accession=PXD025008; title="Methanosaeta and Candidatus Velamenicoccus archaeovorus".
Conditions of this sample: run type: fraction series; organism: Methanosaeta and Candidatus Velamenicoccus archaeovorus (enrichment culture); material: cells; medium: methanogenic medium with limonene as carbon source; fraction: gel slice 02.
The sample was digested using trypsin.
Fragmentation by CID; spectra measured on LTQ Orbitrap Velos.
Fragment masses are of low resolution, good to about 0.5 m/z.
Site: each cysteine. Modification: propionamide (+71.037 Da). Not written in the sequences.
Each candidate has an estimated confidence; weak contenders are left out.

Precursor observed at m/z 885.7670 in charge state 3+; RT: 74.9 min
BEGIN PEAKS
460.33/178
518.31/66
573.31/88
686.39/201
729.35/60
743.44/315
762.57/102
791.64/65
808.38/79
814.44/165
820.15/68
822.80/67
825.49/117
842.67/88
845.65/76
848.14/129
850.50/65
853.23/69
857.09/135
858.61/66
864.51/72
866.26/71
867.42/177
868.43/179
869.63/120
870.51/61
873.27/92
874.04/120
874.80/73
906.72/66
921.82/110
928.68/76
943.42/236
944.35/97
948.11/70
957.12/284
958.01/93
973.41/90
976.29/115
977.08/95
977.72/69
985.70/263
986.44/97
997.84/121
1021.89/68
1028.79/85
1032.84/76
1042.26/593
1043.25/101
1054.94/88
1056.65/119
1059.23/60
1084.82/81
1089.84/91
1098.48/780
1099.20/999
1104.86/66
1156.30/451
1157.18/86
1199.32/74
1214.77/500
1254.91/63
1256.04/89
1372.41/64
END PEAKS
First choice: NIGYDVSDDKFVDMLEAGIIDPTK - almost certain
Mods: none; Formula: C117H183N27O41S; Share of listed intensity explained: 51%; Cleavages seen: 11 of 23; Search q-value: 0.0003; Residues whose order the peaks leave open: N1-I2, G3-V6, S7-D8, D9-M14, P22-K24
Annotated peaks:
BEGIN PEAKS
460.33/178 (y4)
518.31/66 (?)
573.31/88 (y5)
686.39/201 (y6)
729.35/60 (?)
743.44/315 (y7)
762.57/102 (?)
791.64/65 (?)
808.38/79 (?)
814.44/165 (y8)
820.15/68 (?)
822.80/67 (?)
825.49/117 (?)
842.67/88 (?)
845.65/76 (?)
848.14/129 (b15-H2O++ or y23+++)
850.50/65 (?)
853.23/69 (?)
857.09/135 (b15++)
858.61/66 (?)
864.51/72 (b8)
866.26/71 (?)
867.42/177 (?)
868.43/179 (?)
869.63/120 (?)
870.51/61 (?)
873.27/92 (?)
874.04/120 (?)
874.80/73 (?)
906.72/66 (?)
921.82/110 (b16++)
928.68/76 (?)
943.42/236 (y9)
944.35/97 (y9 isotope)
948.11/70 (b17-H2O++)
957.12/284 (b17++)
958.01/93 (?)
973.41/90 (?)
976.29/115 (?)
977.08/95 (?)
977.72/69 (?)
985.70/263 (b18++)
986.44/97 (?)
997.84/121 (y18++)
1021.89/68 (?)
1028.79/85 (?)
1032.84/76 (?)
1042.26/593 (b19++)
1043.25/101 (?)
1054.94/88 (?)
1056.65/119 (y10)
1059.23/60 (?)
1084.82/81 (?)
1089.84/91 (?)
1098.48/780 (b20++)
1099.20/999 (?)
1104.86/66 (?)
1156.30/451 (b21++)
1157.18/86 (?)
1199.32/74 (?)
1214.77/500 (y22++)
1254.91/63 (?)
1256.04/89 (?)
1372.41/64 (?)
END PEAKS